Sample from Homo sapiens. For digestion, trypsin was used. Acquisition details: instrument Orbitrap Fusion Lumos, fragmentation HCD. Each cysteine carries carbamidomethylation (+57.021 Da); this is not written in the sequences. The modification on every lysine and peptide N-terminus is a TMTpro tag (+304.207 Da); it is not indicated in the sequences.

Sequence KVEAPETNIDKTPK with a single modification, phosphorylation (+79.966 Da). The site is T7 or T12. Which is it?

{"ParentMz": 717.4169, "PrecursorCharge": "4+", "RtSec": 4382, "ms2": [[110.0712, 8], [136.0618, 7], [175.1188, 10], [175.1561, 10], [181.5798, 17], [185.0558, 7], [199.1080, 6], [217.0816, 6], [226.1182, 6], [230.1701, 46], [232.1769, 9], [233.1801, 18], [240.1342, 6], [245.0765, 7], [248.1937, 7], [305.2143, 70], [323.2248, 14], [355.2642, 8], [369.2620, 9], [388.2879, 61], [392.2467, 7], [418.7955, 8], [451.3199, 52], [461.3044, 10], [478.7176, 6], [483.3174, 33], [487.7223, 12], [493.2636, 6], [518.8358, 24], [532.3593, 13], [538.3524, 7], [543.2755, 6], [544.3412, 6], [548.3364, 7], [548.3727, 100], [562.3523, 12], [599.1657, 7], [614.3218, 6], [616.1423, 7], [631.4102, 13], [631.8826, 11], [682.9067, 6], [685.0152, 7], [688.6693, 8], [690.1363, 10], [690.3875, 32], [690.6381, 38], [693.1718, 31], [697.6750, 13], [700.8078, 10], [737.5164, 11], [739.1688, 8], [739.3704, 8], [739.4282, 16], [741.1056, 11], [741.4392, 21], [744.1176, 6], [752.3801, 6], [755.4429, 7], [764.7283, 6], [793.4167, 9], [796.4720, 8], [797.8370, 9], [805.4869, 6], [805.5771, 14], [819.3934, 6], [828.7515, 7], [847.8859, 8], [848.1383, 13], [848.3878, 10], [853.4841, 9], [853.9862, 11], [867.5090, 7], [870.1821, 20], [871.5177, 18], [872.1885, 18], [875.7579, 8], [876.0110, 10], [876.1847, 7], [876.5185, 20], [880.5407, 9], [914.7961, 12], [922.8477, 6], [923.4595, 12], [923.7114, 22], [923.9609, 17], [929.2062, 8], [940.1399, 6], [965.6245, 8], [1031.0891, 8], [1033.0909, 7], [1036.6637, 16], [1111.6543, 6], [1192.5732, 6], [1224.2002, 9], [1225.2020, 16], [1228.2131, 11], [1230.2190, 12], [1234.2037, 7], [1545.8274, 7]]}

T12 carries the modification: KVEAPETNIDKT(ph)PK. The evidence from b(8)++ at 739.4282 and b(10)++ at 853.4841 fits T12 and not T7.

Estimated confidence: confident, 99%
Annotation:
| m/z | ion |
|---|---|
| 451.3199 | y(1) |
| 548.3727 | y(2) |
| 737.5164 | b(1) |
| 369.2620 | b(1)++ |
| 418.7955 | b(2)++ |
| 965.6245 | b(3) |
| 483.3174 | b(3)++ |
| 1036.6637 | b(4) |
| 518.8358 | b(4)++ |
| 631.8826 | b(6)++ |
| 739.4282 | b(8)++ |
| 853.4841 | b(10)++ |
| 631.4102 | y(3)-H3PO4 |
| 532.3593 | y(4)-H3PO4++ |
| 305.2143 | whole tag |
| 853.9862 | b(10)++ 13C |